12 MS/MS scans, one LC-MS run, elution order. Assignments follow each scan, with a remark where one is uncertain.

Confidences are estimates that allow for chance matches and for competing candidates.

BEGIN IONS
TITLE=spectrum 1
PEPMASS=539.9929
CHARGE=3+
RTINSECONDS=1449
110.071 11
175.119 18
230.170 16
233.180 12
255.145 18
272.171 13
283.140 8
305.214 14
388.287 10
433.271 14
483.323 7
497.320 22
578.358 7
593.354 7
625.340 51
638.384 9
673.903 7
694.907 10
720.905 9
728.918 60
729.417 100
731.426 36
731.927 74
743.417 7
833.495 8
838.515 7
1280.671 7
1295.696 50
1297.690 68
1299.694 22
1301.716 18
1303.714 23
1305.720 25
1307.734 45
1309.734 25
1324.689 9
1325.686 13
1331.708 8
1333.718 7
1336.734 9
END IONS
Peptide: (tmtpro)-QQK(tmtpro)PGQAPR
ID confidence: almost certain
Precursor mass error: -2.4 ppm; Share of listed intensity explained: 20%; Specificity: one end was not made by the enzyme
What each peak is:
ion	m/z
y1	175.119
y2-17	255.145
y2	272.171
tag ion	305.214
b1	433.271
b3^2+	497.320
y8^2+	593.354
y6	625.340
b6^2+	638.384
b7^2+	673.903

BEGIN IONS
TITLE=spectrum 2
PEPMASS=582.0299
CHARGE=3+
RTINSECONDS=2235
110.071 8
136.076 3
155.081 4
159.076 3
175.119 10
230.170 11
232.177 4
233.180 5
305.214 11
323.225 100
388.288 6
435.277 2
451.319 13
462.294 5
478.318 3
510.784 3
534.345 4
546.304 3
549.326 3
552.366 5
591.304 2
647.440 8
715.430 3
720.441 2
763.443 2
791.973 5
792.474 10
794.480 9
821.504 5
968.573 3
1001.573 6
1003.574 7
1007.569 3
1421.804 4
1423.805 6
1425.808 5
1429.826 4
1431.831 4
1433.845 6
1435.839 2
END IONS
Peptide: (tmtpro)-K(tmtpro)ADSSPVK(tmtpro)
ID confidence: more likely than not
What each peak is:
ion	m/z
tag ion	305.214
y1	451.319
b3^2+	462.294
b5^2+	549.326
y3	647.440
y5	821.504
y7	1007.569

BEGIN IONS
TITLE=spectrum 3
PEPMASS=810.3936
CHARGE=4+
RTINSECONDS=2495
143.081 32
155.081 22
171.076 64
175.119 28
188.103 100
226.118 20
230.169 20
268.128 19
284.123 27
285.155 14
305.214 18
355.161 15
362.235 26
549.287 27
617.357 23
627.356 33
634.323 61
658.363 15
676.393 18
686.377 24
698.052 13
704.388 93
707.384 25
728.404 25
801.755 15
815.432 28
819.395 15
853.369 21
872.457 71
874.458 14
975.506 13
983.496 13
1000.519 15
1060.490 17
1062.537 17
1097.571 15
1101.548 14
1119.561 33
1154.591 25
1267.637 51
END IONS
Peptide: (tmtpro)-GPTGSP(ox)GTSGPP(ox)GSAGP(ox)P(ox)GSP(ox)GPQGSTGPQGIR
ID confidence: about even
Alternatives: (tmtpro)-GPTGSP(ox)GTSGP(ox)P(ox)GSAGPP(ox)GSP(ox)GPQGSTGPQGIR (less likely)
Same sequence; the site is what is uncertain.
What each peak is for the leading candidate:
ion	m/z
int. P(ox)G-28	143.081
int. GP	155.081
int. P(ox)G	171.076
y1	175.119
int. PQ	226.118
int. GPP(ox)	268.128
int. GP(ox)P(ox)	284.123
tag ion	305.214
int. SGPP(ox)	355.161
b1	362.235
y11^2+	549.287
b4	617.357
y6	627.356
y13^2+	634.323
a5	676.393
b5-18	686.377
b5	704.388
y7	728.404
y8	815.432
y17^2+	819.395
y9	872.457
b7	874.458
b8	975.506
y10-17	983.496
y10	1000.519
b9	1062.537
y11	1097.571
b10-18	1101.548
b10	1119.561
y12	1154.591
y13	1267.637

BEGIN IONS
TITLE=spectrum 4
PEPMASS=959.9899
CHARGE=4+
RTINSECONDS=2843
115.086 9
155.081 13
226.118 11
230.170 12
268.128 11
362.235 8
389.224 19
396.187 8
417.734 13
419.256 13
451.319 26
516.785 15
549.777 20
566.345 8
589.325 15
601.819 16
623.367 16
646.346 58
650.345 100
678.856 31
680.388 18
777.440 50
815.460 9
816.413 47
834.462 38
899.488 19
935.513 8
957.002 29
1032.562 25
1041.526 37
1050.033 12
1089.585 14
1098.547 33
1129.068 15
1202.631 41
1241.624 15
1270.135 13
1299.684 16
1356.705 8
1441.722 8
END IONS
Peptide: (tmtpro)-GGP(ox)GGP(ox)GPQGPP(ox)GK(tmtpro)NGETGPQGPP(ox)GPTGPGGDK(tmtpro)
ID confidence: more likely than not
What each peak is:
ion	m/z
int. GP	155.081
int. PQ	226.118
int. P(ox)GP	268.128
b1	362.235
y5^2+	389.224
int. P(ox)GPQ	396.187
y6^2+	417.734
b2	419.256
y1	451.319
y8^2+	516.785
y2	566.345
b4	589.325
y10^2+	601.819
y3	623.367
b5	646.346
y11^2+	650.345
y12^2+	678.856
y4	680.388
y5	777.440
b7	816.413
y6	834.462
b14^2+	899.488
y7	935.513
y8	1032.562
b9	1041.526
y9	1089.585
b10	1098.547
y10	1202.631
y11	1299.684
y12	1356.705

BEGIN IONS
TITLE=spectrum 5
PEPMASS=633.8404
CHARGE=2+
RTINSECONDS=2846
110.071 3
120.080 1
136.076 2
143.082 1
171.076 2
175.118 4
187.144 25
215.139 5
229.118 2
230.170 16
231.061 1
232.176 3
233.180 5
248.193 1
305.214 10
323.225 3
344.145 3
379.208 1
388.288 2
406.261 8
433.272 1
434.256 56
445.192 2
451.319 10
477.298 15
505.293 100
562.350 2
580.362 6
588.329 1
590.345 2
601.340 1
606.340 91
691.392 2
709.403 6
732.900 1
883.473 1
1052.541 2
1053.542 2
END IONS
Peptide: TIDDLEEK(tmtpro)
ID confidence: highly likely
Precursor mass error: -1.0 ppm; Share of listed intensity explained: 18%
What each peak is:
ion	m/z
a2	187.144
b2	215.139
tag ion	305.214
b4	445.192
y1	451.319
y2-18	562.350
y2	580.362
y3-18	691.392
y3	709.403
y6	1052.541
y6 iso1	1053.542

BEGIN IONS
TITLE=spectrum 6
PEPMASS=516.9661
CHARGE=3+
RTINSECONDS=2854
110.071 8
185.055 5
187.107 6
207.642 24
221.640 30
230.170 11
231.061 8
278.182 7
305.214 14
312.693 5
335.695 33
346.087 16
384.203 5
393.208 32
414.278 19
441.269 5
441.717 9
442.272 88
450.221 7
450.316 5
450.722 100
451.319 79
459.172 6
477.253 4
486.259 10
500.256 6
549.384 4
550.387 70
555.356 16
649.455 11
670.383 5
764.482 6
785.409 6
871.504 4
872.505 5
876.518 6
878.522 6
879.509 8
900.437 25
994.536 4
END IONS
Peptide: (tmtpro)-HLN(deam)DDVVK(tmtpro)
ID confidence: almost certain
Precursor mass error: -2.6 ppm; Share of listed intensity explained: 85%
What each peak is:
ion	m/z
immonium H	110.071
b1^2+	221.640
int. N(deam)D	231.061
b2^2+	278.182
tag ion	305.214
b3^2+	335.695
int. N(deam)DD	346.087
b4-18^2+	384.203
b4^2+	393.208
a1	414.278
b5-18^2+	441.717
b1	442.272
b5^2+	450.722
y1	451.319
int. LN(deam)DD	459.172
b6^2+	500.256
y2	550.387
b2	555.356
y3	649.455
b3	670.383
y4	764.482
b4	785.409
y5	879.509
b5	900.437
y6	994.536

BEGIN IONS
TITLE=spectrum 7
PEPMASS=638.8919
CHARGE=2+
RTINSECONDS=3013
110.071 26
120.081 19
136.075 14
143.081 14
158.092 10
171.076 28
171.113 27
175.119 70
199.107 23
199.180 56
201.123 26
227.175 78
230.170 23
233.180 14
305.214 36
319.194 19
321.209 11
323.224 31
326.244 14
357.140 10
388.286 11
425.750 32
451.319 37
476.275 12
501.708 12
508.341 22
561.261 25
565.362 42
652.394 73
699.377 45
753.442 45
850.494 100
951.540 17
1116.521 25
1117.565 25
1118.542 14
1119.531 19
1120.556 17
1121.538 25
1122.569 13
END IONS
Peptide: LLVTPTSGGK(tmtpro)
ID confidence: almost certain
Precursor mass error: -2.4 ppm; Share of listed intensity explained: 55%
What each peak is:
ion	m/z
int. TP-28	171.113
int. TP	199.107
a2	199.180
int. VT	201.123
b2	227.175
tag ion	305.214
b3	326.244
y6^2+	425.750
y1	451.319
y7^2+	476.275
y2	508.341
y3	565.362
y4	652.394
y5	753.442
y6	850.494
y7	951.540

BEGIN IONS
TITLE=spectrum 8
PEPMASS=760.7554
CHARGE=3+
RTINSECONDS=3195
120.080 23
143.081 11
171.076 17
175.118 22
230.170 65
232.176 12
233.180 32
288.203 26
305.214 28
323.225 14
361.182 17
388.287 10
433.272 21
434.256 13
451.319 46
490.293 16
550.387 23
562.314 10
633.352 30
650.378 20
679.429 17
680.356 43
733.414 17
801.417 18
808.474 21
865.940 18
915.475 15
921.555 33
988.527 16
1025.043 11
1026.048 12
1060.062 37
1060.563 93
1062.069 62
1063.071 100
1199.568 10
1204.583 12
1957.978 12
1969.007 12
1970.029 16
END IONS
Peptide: (tmtpro)-QEM(diox)SK(tmtpro)DLEEVK(tmtpro)
ID confidence: highly likely
Precursor mass error: -2.5 ppm; Share of listed intensity explained: 28%
What each peak is:
ion	m/z
tag ion	305.214
b1	433.272
y1	451.319
y2	550.387
b2	562.314
y3	679.429
b6^2+	680.356
b8^2+	801.417
y4	808.474
b9^2+	865.940
b10^2+	915.475
y5	921.555

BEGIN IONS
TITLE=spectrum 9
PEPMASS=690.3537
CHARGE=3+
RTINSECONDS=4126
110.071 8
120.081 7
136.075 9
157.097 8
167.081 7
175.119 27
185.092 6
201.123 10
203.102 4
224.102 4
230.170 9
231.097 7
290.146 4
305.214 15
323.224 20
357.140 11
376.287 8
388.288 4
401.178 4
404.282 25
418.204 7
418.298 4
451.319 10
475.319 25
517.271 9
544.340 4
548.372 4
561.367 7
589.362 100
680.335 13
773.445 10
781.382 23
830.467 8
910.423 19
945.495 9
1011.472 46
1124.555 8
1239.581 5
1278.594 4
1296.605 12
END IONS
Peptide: (tmtpro)-VANPSGN(deam)LTETYVQDR
ID confidence: almost certain
Precursor mass error: -0.2 ppm; Share of listed intensity explained: 84%
What each peak is:
ion	m/z
immonium Y	136.075
int. PS-28	157.097
int. PS-18	167.081
y1	175.119
int. PS	185.092
int. TE-28	203.102
int. TE	231.097
y2	290.146
tag ion	305.214
int. PSGN(deam)	357.140
a1	376.287
y3-17	401.178
b1	404.282
y3	418.204
b2	475.319
y4	517.271
a3	561.367
b3	589.362
y5	680.335
b5	773.445
y6	781.382
b6	830.467
y7	910.423
b7	945.495
y8	1011.472
y9	1124.555
y10	1239.581
y11-18	1278.594
y11	1296.605

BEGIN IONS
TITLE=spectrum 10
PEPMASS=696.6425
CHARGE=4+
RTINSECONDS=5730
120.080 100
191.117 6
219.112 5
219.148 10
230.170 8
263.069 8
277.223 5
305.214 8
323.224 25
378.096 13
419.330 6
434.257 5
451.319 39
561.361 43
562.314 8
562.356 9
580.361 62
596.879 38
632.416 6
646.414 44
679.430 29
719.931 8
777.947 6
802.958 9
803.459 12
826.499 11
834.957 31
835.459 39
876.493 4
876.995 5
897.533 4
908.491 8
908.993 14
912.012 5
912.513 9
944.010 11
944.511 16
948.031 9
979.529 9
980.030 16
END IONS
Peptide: no reliable match

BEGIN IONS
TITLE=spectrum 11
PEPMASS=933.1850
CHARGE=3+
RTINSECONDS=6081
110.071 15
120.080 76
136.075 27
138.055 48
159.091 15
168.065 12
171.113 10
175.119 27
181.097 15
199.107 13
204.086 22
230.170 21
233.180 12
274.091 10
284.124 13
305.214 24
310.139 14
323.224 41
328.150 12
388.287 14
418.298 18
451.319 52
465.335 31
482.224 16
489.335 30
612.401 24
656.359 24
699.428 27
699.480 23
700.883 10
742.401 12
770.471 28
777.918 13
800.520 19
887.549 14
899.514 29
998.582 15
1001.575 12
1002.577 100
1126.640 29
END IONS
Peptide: no peptide assigned

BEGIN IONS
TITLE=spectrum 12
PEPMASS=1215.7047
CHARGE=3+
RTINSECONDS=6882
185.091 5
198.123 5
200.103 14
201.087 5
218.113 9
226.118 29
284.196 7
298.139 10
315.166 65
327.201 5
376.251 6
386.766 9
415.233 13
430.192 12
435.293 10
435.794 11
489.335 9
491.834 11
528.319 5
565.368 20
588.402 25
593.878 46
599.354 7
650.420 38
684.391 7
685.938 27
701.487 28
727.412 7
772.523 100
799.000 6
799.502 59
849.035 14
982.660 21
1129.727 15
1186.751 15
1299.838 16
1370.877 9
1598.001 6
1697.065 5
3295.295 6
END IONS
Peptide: (tmtpro)-ALVIAPLFGIAQVVYFLGIAESLLGLLQDPQA with an M+1 precursor
ID confidence: highly likely
Share of listed intensity explained: 62%
What each peak is:
ion	m/z
int. PQ-28	198.123
y2-18	200.103
y2-17	201.087
y2	218.113
int. PQ	226.118
int. VIA	284.196
y3-17	298.139
y3	315.166
int. QVV	327.201
b1	376.251
int. PLFG	415.233
y4	430.192
b2	489.335
int. PLFGI	528.319
b3	588.402
int. PLFGIA	599.354
b4	701.487
b5	772.523
b7	982.660
b8	1129.727
b9	1186.751
b10	1299.838
b11	1370.877
b13	1598.001
b14	1697.065

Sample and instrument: This one is from Homo sapiens. Protein digestion was performed with trypsin. Note that the data were acquired on Orbitrap Exploris 480 with HCD fragmentation.